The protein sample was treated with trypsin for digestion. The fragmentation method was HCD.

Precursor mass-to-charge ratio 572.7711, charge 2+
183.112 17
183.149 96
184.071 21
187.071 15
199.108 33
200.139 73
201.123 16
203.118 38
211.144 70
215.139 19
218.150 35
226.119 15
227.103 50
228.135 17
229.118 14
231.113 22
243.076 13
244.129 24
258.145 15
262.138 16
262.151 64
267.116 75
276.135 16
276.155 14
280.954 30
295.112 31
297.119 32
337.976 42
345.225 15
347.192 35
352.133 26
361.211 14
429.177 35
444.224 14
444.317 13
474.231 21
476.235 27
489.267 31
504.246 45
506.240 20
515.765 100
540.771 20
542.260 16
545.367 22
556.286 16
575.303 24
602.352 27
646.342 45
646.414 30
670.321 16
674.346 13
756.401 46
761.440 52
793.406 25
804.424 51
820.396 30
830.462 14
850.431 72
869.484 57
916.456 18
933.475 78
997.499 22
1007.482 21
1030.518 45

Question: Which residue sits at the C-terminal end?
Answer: Lysine, written K.

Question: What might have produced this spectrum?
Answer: {"M[Oxidation]FGFAVEAEK": 0.99}

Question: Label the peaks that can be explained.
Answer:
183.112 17 n/a
183.149 96 n/a
184.071 21 n/a
187.071 15 n/a
199.108 33 n/a
200.139 73 n/a
201.123 16 n/a
203.118 38 n/a
211.144 70 n/a
215.139 19 n/a
218.150 35 n/a
226.119 15 n/a
227.103 50 n/a
228.135 17 n/a
229.118 14 n/a
231.113 22 b2-CH4SO
243.076 13 n/a
244.129 24 n/a
258.145 15 y2-H2O
262.138 16 n/a
262.151 64 n/a
267.116 75 a2
276.135 16 n/a
276.155 14 y2
280.954 30 n/a
295.112 31 b2
297.119 32 n/a
337.976 42 n/a
345.225 15 n/a
347.192 35 y3
352.133 26 b3
361.211 14 n/a
429.177 35 n/a
444.224 14 n/a
444.317 13 n/a
474.231 21 n/a
476.235 27 y4
489.267 31 n/a
504.246 45 n/a
506.240 20 b5-CH4SO
515.765 100 n/a
540.771 20 prec-CH4SO^2+
542.260 16 n/a
545.367 22 n/a
556.286 16 n/a
575.303 24 y5
602.352 27 n/a
646.342 45 y6
646.414 30 n/a
670.321 16 n/a
674.346 13 n/a
756.401 46 n/a
761.440 52 n/a
793.406 25 y7
804.424 51 n/a
820.396 30 n/a
830.462 14 n/a
850.431 72 y8
869.484 57 n/a
916.456 18 n/a
933.475 78 n/a
997.499 22 y9
1007.482 21 n/a
1030.518 45 n/a

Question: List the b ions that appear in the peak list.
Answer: b2 and b3.

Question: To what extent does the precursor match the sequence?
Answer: Theoretical m/z 572.7708; mass error +0.5 ppm.

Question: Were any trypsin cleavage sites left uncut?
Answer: It has none.

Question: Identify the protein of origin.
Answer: Rubrerythrin (CT1327, Q8KCT4), residues 101 to 110.